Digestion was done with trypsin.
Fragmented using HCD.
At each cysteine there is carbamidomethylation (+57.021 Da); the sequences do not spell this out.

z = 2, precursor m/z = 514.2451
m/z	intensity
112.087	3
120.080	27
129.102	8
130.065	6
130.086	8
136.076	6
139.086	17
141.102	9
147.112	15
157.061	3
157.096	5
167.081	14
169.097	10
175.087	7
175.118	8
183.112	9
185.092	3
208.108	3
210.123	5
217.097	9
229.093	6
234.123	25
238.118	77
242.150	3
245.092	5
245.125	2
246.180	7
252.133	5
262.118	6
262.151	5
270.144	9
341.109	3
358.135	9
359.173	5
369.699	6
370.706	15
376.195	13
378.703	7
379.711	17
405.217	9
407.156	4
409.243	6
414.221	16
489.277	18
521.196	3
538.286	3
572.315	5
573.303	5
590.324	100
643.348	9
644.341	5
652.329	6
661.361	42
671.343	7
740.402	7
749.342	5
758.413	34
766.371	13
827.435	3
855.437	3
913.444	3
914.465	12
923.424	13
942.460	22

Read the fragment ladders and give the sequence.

Since the precursor at m/z 514.2451 has charge 2+, its neutral mass is 1026.476 Da.

y ladder as read from the C-terminus, with water plus a proton (19.018) as the base:
y1 147.112: +128.094 = K
y2 246.180: +99.068 = V
y3 409.243: +163.063 = Y
y4 538.286: +129.043 = E
y5 652.329: +114.043 = N
y6 766.371: +114.042 = N
y7 913.444: +147.073 = F
Gap from the last y ion to MH+: 114.04 = N

Result: NFNNEYVK, 1026.477 Da (calculated).

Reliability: 0.99
Interpreted peaks: 120.080 [immonium F], 234.123 [a2], 147.112 [y1], 766.371 [y6], 129.102 [y1-H2O], 130.086 [y1-NH3], 246.180 [y2], 136.076 [immonium Y], 652.329 [y5], 409.243 [y3], 262.118 [b2], 245.092 [b2-NH3], 749.342 [y6-NH3], 913.444 [y7], 538.286 [y4]